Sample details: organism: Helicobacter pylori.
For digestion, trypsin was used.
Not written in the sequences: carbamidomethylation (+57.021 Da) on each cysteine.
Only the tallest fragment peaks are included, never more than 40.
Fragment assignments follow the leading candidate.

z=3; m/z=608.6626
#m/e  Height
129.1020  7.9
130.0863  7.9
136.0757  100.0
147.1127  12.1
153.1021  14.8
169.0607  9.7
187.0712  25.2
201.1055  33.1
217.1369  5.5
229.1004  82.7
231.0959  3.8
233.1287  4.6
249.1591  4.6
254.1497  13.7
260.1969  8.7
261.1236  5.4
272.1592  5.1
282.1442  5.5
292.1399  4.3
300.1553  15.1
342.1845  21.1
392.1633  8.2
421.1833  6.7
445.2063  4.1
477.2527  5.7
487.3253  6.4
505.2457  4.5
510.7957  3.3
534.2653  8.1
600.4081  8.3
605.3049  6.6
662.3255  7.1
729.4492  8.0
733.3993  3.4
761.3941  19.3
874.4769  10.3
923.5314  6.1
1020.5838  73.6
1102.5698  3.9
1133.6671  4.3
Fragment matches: 136.0757 -> immonium Y | 229.1004 -> internal-PM | 1020.5838 -> y_10 | 201.1055 -> internal-PM-CO | 187.0712 -> b_2 | 342.1845 -> internal-PMI | 300.1553 -> b_3 | 147.1127 -> y_1 | 169.0607 -> b_2-H2O | 260.1969 -> y_2 | 600.4081 -> y_6 | 392.1633 -> internal-YPM | 534.2653 -> internal-PGHEI | 729.4492 -> y_7 | 129.1020 -> y_1-H2O | 130.0863 -> y_1-NH3 | 421.1833 -> internal-PGHE | 605.3049 -> internal-PGHEIA | 487.3253 -> y_5 | 923.5314 -> y_9 | 282.1442 -> b_3-H2O | 261.1236 -> internal-YP | 272.1592 -> a_3 | 233.1287 -> internal-YP-CO | 505.2457 -> internal-IYPM | 292.1399 -> internal-PGH | 1133.6671 -> y_11 | 445.2063 -> b_4-H2O | 510.7957 -> y_10^2
Match: EGIYPMIPGHEIAGVIK [99%]
PTMs: none
Formula: C84H134N20O23S
Explained intensity: 84%
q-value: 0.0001
Precursor neutral mass: 1822.966 Da